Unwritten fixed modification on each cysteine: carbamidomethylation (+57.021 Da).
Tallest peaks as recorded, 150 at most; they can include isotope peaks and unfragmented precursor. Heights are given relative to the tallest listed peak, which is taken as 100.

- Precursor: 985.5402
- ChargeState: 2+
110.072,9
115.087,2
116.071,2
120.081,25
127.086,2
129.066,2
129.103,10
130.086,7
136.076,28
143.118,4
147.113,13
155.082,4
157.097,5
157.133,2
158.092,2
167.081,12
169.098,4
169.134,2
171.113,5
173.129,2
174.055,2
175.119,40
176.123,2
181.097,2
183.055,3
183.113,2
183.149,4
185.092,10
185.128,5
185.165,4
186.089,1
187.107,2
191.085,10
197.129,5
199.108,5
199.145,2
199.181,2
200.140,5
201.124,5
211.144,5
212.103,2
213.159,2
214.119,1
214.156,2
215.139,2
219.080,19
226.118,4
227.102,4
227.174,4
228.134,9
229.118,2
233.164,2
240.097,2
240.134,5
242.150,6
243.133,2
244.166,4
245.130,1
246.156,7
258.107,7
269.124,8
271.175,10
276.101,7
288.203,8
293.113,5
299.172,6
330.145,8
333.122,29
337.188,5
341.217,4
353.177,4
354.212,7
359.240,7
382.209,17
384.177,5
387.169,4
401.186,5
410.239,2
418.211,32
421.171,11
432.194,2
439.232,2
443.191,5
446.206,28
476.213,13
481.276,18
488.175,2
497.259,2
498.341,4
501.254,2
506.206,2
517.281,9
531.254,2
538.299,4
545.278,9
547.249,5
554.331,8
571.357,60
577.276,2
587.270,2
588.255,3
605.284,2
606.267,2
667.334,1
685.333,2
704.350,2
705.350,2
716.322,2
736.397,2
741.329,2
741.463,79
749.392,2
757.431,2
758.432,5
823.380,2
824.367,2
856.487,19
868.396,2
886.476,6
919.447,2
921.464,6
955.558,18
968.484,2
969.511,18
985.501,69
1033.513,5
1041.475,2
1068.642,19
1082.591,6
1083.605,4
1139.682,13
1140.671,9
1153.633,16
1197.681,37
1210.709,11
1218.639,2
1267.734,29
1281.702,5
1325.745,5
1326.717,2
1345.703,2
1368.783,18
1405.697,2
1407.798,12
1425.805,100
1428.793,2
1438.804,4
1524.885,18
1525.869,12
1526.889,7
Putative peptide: M[+15.9949]AGGLVGTGAALVDGIPSVLR
Estimated probability: 99%
Modifications: oxidation on M1
Elemental formula: C85H148N24O27S
Mass error: -0.4 ppm
Residues whose order the peaks leave open: M1-A2, G15-I16, P17-V19
Ions assigned:
175.119: y(1) +R
288.203: y(2) +L
571.357: y(5) +PSV
741.463: y(7) +GI
856.487: y(8) +D
955.558: y(9) +V
1068.642: y(10) +L
1139.682: y(11) +A
1210.709: y(12) +A
1267.734: y(13) +G
1368.783: y(14) +T
1425.805: y(15) +G
1524.885: y(16) +V
219.080: b(2) +M[+15.9949]A
276.101: b(3) +G
333.122: b(4) +G
446.206: b(5) +L
545.278: b(6) +V
158.092: y(1)-NH3
271.175: y(2)-NH3
554.331: y(5)-NH3
1407.798: y(15)-H2O
155.082: b(2)-CH4SO
212.103: b(3)-CH4SO
269.124: b(4)-CH4SO
382.209: b(5)-CH4SO
481.276: b(6)-CH4SO
538.299: b(7)-CH4SO
685.333: b(8)-H2O
191.085: a(2)
418.211: a(5)
517.281: a(6)
129.066: int. AG
129.103: int. VG-CO
143.118: int. GL-CO
157.097: int. VG
157.133: int. AL-CO
167.081: int. PS-H2O
169.098: int. SV-H2O
171.113: int. GL
183.149: int. IP-CO
185.092: int. PS
185.128: int. AL
185.165: int. LV-CO
186.089: int. AGG
187.107: int. SV
211.144: int. IP
213.159: int. LV
228.134: int. GGL
299.172: int. AGGL
176.123: y(1) iso1

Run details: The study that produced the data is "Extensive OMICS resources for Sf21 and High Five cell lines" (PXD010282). Species listed for the study: Spodoptera frugiperda and Trichoplusia ni. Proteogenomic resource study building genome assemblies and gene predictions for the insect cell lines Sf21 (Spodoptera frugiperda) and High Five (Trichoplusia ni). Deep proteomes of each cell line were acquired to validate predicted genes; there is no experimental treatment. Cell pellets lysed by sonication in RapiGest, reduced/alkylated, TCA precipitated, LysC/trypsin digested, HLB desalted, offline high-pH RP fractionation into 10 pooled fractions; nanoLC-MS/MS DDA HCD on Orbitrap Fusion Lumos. The protein sample was treated with trypsin for digestion. Fragment m/z values are singly charged equivalents where a charge could be assigned, and as recorded otherwise.